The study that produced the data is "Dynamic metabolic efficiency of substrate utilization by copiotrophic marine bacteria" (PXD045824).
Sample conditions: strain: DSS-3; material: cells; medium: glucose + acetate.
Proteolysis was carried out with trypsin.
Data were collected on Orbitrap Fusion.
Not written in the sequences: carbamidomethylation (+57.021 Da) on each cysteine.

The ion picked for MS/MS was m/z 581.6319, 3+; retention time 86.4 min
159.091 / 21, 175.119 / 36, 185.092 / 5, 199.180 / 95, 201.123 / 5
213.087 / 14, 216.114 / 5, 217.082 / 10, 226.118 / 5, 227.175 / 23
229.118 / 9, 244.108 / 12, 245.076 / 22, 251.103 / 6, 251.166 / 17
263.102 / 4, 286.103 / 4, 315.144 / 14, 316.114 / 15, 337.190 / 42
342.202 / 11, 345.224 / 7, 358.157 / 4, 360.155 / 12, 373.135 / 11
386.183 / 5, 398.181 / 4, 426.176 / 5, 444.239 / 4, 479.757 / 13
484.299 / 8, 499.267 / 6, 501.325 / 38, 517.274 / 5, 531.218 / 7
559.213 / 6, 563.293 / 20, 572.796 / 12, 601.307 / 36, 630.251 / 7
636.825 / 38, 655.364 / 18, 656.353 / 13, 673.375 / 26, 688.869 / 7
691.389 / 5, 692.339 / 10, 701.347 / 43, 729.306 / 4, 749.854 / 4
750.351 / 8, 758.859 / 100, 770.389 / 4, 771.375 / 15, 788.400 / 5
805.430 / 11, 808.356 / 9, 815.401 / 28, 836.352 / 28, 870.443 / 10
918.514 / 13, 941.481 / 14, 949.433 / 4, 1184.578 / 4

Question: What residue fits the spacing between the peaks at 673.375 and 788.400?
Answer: gap=115.025; residue=aspartate (D); residue mass=115.027

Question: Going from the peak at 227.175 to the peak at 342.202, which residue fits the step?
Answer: Spacing 115.027 -> aspartate (D), residue mass 115.027.

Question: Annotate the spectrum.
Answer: 159.091 [immonium W]; 175.119 [y1]; 199.180 [a2]; 201.123 [LD-CO internal]; 216.114 [GW-CO internal]; 217.082 [DE-CO internal]; 227.175 [b2]; 229.118 [LD internal]; 244.108 [GW internal]; 245.076 [DE internal]; 251.166 [y4(2+)]; 315.144 [AGW internal]; 316.114 [DEA internal]; 337.190 [y6(2+)]; 342.202 [b3]; 373.135 [DEAG internal]; 386.183 [AGWA internal]; 444.239 [y8(2+)]; 479.757 [y9(2+)]; 484.299 [y4-NH3]; 501.325 [y4]; 572.796 [y10(2+)]; 601.307 [y11(2+)]; 636.825 [y12(2+)]; 655.364 [y6-H2O]; 656.353 [y6-NH3]; 673.375 [y6]; 692.339 [y13-H2O(2+)]; 701.347 [y13(2+)]; 749.854 [y14-H2O(2+)]; 750.351 [y14-NH3(2+)]; 758.859 [y14(2+)]; 770.389 [y7-H2O]; 771.375 [y7-NH3]; 788.400 [y7]; 815.401 [y15(2+)]; 870.443 [y8-NH3]; 941.481 [y9-NH3]; 1184.578 [y11-NH3]

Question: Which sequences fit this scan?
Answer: LLDEAGWAVDGDGIRR [0.99]
Another precursor seems to contribute: YNRDGTEIPDFVLNKPQYR (4+, m/z 582.05): 563.293 [y4]; 691.389 [y5]; 805.430 [y6]; 836.352 [b7]; 918.514 [y7]; 949.433 [b8]